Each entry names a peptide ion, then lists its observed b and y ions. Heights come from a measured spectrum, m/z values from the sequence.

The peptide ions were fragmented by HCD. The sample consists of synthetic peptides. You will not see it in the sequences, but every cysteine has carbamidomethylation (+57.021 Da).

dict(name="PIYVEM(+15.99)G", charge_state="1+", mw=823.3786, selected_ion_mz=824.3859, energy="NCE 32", mz=np.array([211.144,223.075,352.117,374.207,451.186,473.276,602.318,614.249,749.354]), intensity=np.array([67,21,16,100,7,22,18,7,2]), assignment=["b2","y2","y3","b3","y4","b4","b5","y5","b6"])

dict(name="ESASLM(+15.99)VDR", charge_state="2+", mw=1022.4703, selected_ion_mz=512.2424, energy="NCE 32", mz=np.array([175.119,217.082,268.628,288.119,290.146,325.171,368.687,375.151,389.214,404.205,447.721,536.250,649.334,736.366,807.403,894.435]), intensity=np.array([28,11,4,3,26,19,13,1,54,5,2,100,42,52,26,7]), assignment=["y1","b2","y4++","b3","y2","y5++","y6++","b4","y3","y7++","y8++","y4","y5","y6","y7","y8"])

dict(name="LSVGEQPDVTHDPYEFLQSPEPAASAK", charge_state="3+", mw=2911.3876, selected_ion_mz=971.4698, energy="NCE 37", mz=np.array([147.113,201.123,218.150,300.192,305.182,357.213,376.219,385.706,447.256,486.256,544.309,614.314,673.352,770.404,826.394,834.381,857.436,943.950,985.495,1098.579,1150.047,1245.647,1278.596,1374.690,1538.712,1634.806,1667.755,1749.833]), intensity=np.array([9,21,7,1,21,3,20,2,4,3,100,3,5,50,1,1,34,2,9,6,1,5,4,2,1,6,2,2]), assignment=["y1","b2","y2","b3","y3","b4","y4","y8++","y5","b5","y6","b6","y7","y8","b8","b15++","y9","y17++","y10","y11","y21++","y12","b12","y13","b14","y15","b15","y16"])

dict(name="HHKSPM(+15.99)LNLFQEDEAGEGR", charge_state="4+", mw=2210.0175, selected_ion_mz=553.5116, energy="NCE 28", mz=np.array([175.119,232.140,245.124,245.630,275.125,361.183,418.204,450.564,481.237,489.242,490.252,493.578,537.779,611.313,618.284,675.343,733.311,739.864,797.378,861.899,862.354,990.412]), intensity=np.array([6,20,6,1,8,5,78,1,17,63,13,2,100,67,33,32,34,14,30,8,31,6]), assignment=["y1","y2","y5++","b4++","b2","y3","y4","b11+++","b8++","y5","b4","b12+++","b9++","b10++","y6","b11++","y7","b12++","b13++","b14++","y8","y9"])

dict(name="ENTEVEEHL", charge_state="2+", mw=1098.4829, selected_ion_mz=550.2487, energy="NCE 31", mz=np.array([132.102,244.093,269.161,345.140,398.203,428.706,474.183,484.701,527.246,626.314,755.357,856.405]), intensity=np.array([8,22,46,7,29,5,5,6,87,100,36,43]), assignment=["y1","b2","y2","b3","y3","y7++","b4","b8++","y4","y5","y6","y7"])

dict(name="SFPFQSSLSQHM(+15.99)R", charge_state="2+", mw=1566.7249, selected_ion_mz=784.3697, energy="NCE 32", mz=np.array([175.119,235.108,322.154,332.160,459.213,545.259,618.793,667.320,674.304,874.420,961.452,1089.511,1236.579,1333.632]), intensity=np.array([9,12,10,7,9,12,11,100,15,21,40,33,9,13]), assignment=["y1","b2","y2","b3","y3","y9++","y10++","y11++","y5","y7","y8","y9","y10","y11"])

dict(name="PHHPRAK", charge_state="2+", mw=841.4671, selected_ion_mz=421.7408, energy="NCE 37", mz=np.array([147.113,218.150,235.119,304.685,372.178,373.214,374.251,471.304,608.363,745.422]), intensity=np.array([8,3,100,12,8,14,10,82,79,10]), assignment=["y1","y2","b2","y5++","b3","y6++","y3","y4","y5","y6"])

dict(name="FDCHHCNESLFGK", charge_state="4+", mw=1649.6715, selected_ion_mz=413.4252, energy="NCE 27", mz=np.array([147.113,176.105,204.134,232.647,263.103,324.446,351.203,367.461,396.471,423.133,429.145,464.287,486.166,501.875,550.687,551.319,560.192,594.203,650.745,697.251,857.282,971.325,1100.367]), intensity=np.array([29,9,63,4,6,2,100,8,4,3,6,24,48,2,57,11,2,68,4,4,4,2,1]), assignment=["y1","y3++","y2","y4++","b2","b7+++","y3","b8+++","b9+++","b3","b6++","y4","b7++","y12+++","b8++","y5","b4","b9++","b10++","b5","b6","b7","b8"])

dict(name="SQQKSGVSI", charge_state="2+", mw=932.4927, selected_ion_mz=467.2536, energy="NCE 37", mz=np.array([132.102,216.098,219.134,344.156,559.283,590.351,616.305,715.373,718.409,802.405]), intensity=np.array([78,61,100,15,6,17,17,7,8,3]), assignment=["y1","b2","y2","b3","b5","y6","b6","b7","y7","b8"])

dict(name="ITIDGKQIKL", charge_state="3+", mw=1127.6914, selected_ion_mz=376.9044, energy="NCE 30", mz=np.array([132.102,187.144,215.139,260.197,343.732,373.281,401.245,443.250,457.787,499.306,501.340,508.311,629.434,686.456,756.425,801.483,914.567]), intensity=np.array([4,100,19,12,8,3,11,1,7,2,3,10,1,10,4,38,1]), assignment=["y1","y3++","b2","y2","y6++","y3","y7++","b4","y8++","b9++","y4","y9++","y5","y6","b7","y7","y8"])

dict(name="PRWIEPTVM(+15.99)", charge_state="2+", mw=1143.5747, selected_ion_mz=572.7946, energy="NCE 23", mz=np.array([166.053,265.122,440.737,463.222,490.272,553.325,592.265,682.367,880.468,979.536]), intensity=np.array([100,29,8,58,12,21,8,67,25,75]), assignment=["y1","y2","b7++","y4","b8++","b4","y5","b5","b7","b8"])

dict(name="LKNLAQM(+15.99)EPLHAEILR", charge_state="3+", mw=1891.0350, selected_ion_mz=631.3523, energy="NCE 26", mz=np.array([175.119,242.186,356.229,369.716,469.313,474.785,530.330,601.367,612.824,646.345,676.853,712.372,738.426,768.914,825.935,859.469,948.562,1224.641]), intensity=np.array([12,25,8,15,6,12,6,17,10,4,10,58,4,27,100,4,12,2]), assignment=["y1","b2","b3","y6++","b4","y8++","y4","y5","y10++","b11++","y11++","y12++","y6","y13++","y14++","b15++","y8","y10"])

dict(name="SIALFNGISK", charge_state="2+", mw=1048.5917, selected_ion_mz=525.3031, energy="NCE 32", mz=np.array([147.113,201.123,234.145,272.160,347.229,385.245,389.727,404.250,518.293,665.362,703.377,778.446,849.483]), intensity=np.array([2,52,10,29,3,2,1,9,15,46,1,27,100]), assignment=["y1","b2","y2","b3","y3","b4","y7++","y4","y5","y6","b7","y7","y8"])

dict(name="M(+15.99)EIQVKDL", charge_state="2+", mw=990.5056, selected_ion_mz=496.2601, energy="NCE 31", mz=np.array([132.102,247.129,277.085,375.224,390.169,474.292,518.228,602.351,617.296,715.435,844.477,860.418]), intensity=np.array([22,37,73,100,57,44,17,44,11,39,17,11]), assignment=["y1","y2","b2","y3","b3","y4","b4","y5","b5","y6","y7","b7"])